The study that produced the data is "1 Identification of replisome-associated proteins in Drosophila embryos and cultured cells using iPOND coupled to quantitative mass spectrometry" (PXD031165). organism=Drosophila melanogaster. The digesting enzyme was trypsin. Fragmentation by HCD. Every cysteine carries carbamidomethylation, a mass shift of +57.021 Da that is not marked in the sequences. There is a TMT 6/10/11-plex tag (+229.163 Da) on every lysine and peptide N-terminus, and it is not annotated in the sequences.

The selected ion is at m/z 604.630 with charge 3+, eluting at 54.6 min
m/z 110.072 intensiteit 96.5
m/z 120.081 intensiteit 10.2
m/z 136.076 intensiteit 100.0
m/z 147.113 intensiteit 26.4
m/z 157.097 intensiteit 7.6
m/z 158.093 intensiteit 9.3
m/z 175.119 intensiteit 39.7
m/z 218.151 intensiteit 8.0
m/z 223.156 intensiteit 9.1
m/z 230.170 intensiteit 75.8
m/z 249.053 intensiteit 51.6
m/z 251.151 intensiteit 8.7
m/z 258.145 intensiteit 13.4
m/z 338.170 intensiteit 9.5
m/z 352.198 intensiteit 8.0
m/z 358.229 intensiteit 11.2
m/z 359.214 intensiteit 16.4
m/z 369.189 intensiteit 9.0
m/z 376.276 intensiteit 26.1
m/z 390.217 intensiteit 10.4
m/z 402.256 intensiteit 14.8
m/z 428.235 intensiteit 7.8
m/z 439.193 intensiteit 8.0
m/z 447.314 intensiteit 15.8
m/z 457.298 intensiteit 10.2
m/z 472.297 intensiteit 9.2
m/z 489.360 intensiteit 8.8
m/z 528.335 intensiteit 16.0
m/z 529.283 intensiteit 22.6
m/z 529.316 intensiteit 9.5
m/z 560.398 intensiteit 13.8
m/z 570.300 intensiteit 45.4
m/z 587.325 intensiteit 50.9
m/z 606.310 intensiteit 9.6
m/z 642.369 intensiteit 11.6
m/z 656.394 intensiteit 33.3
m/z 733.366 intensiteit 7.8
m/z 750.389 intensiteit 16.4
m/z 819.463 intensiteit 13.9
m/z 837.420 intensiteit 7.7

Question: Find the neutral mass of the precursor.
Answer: 1810.868 Da, where the mass equals 3 times (m/z − 1.00728).

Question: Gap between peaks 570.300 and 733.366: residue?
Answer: For a gap of 163.066, the match is tyrosine (Y), with residue mass 163.063.

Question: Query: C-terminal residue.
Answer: The residue is arginine (R).

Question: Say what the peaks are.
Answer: 175.12 is y1 +R, 570.30 is y5, 733.37 is y6 +Y, 359.21 is b1 +E, 472.30 is b2 +I, 587.33 is b3 +D, 750.39 is b4 +Y, 837.42 is b5 +S, 158.09 is y1-NH3, 369.19 is y3-NH3, 136.08 is Y immonium, 230.17 is intact tag

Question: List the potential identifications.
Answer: {"EIDYSNQYPSPNR": "almost certain"}

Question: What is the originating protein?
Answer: Chromodomain-helicase-DNA-binding protein 3 (Chd3, O16102), residues 871 to 883.